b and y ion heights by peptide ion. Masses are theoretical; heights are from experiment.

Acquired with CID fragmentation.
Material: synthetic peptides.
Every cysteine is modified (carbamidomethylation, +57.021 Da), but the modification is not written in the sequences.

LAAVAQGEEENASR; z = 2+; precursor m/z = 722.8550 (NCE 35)
- 256.166	0.15 (b(3))
- 262.151	0.07 (y(2))
- 333.188	0.05 (y(3))
- 355.234	0.15 (b(4))
- 426.271	0.13 (b(5))
- 447.231	0.14 (y(4))
- 510.223	0.06 (y(9)^2)
- 545.742	0.09 (y(10)^2)
- 554.330	0.22 (b(6))
- 576.274	0.15 (y(5))
- 595.276	0.14 (y(11)^2)
- 611.351	0.05 (b(7))
- 630.794	0.25 (y(12)^2)
- 666.313	0.01 (y(13)^2)
- 705.316	0.30 (y(6))
- 740.394	0.05 (b(8))
- 834.359	0.17 (y(7))
- 869.436	0.06 (b(9))
- 891.380	1.00 (y(8))
- 998.479	0.07 (b(10))
- 1019.439	0.49 (y(9))
- 1090.476	0.79 (y(10))
- 1112.522	0.04 (b(11))
- 1183.559	0.07 (b(12))
- 1189.544	0.08 (y(11))
- 1260.582	0.04 (y(12))
- 1270.591	0.03 (b(13))
- 1331.619	0.01 (y(13))

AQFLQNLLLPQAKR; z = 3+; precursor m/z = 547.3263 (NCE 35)
- 175.119	0.01 (y(1))
- 200.103	0.61 (b(2))
- 300.185	0.09 (y(5)^2)
- 303.214	0.01 (y(2))
- 347.171	0.25 (b(3))
- 356.727	0.08 (y(6)^2)
- 374.251	0.01 (y(3))
- 413.269	0.04 (y(7)^2)
- 460.255	0.08 (b(4))
- 469.811	0.03 (y(8)^2)
- 502.310	0.01 (y(4))
- 526.832	0.18 (y(9)^2)
- 588.314	0.02 (b(5))
- 590.862	0.69 (y(10)^2)
- 599.362	0.14 (y(5))
- 647.404	1.00 (y(11)^2)
- 702.357	0.01 (b(6))
- 712.446	0.10 (y(6))
- 733.430	0.01 (b(13)^2)
- 784.967	0.02 (y(13)^2)
- 815.441	0.02 (b(7))
- 825.531	0.03 (y(7))
- 928.525	0.03 (b(8))
- 938.615	0.01 (y(8))
- 1041.609	0.01 (b(9))
- 1052.657	0.01 (y(9))
- 1138.662	0.01 (b(10))
- 1266.720	0.01 (b(11))

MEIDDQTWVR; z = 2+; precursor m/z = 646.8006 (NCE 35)
- 261.090	0.46 (b(2))
- 274.187	0.13 (y(2))
- 345.190	0.01 (y(5)^2)
- 374.174	0.15 (b(3))
- 460.217	0.30 (y(7)^2)
- 460.267	0.30 (y(3))
- 489.201	0.11 (b(4))
- 516.759	0.17 (y(8)^2)
- 561.314	0.45 (y(4))
- 581.280	0.09 (y(9)^2)
- 604.228	0.12 (b(5))
- 689.373	0.19 (y(5))
- 732.287	0.11 (b(6))
- 804.400	0.27 (y(6))
- 833.335	0.09 (b(7))
- 919.427	0.79 (y(7))
- 1019.414	0.09 (b(8))
- 1032.511	1.00 (y(8))
- 1118.482	0.14 (b(9))
- 1161.553	0.08 (y(9))